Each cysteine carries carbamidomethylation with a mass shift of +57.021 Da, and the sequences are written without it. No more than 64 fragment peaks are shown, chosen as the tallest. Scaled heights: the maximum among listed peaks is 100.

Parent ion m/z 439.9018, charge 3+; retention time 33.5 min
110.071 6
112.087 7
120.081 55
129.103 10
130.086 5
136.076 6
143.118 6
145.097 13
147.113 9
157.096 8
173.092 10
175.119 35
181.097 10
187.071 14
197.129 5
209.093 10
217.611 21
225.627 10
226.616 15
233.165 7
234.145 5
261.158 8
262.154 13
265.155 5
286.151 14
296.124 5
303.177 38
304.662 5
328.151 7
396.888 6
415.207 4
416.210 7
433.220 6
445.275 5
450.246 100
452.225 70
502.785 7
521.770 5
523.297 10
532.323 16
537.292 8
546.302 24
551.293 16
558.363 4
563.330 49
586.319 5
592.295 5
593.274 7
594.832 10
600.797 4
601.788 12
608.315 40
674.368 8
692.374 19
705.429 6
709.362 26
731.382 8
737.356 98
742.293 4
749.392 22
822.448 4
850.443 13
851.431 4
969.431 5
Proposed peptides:
#1 EPSRVGELFQR (99%)
Modified residues: none | Cleavages seen: 9 of 10 | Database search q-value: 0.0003
Marked peaks: y3+ at 450.246 | b7-H2O+ at 737.356 | b4-H2O+ at 452.225 | F immonium at 120.081 | y4+ at 563.330 | b6-H2O+ at 608.315 | y2+ at 303.177 | y1+ at 175.119 | y9++ at 546.302 | y6+ at 749.392 | y5+ at 692.374 | b5-H2O+ at 551.293 | b4-H2O++ at 226.616 | y2-NH3+ at 286.151 | int. GE at 187.071 | b8-H2O+ at 850.443 | y10++ at 594.832 | b2-H2O+ at 209.093 | int. VG-CO at 129.103 | y3++ at 225.627 | int. VG at 157.096 | y5-H2O+ at 674.368 | y9-H2O++ at 537.292 | y6-H2O+ at 731.382 | int. LF at 261.158 | y8++ at 502.785 | R-NH3 immonium at 112.087 | int. LF-CO at 233.165 | y3-NH3+ at 433.220 | y10+++ at 396.888 | b6-H2O++ at 304.662 | b3-H2O+ at 296.124 | y10-NH3++ at 586.319 | b8-NH3+ at 851.431

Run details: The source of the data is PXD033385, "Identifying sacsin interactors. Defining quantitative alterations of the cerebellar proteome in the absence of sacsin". The study covers Homo sapiens and Mus musculus. Sample details: strain: C57BL/6; material: cerebellum; genotype: Sacs knockout; extract: whole tissue lysate (8 M urea); method: Orbitrap Exploris 480. Digest: trypsin. For these spectra the fragmentation method was HCD.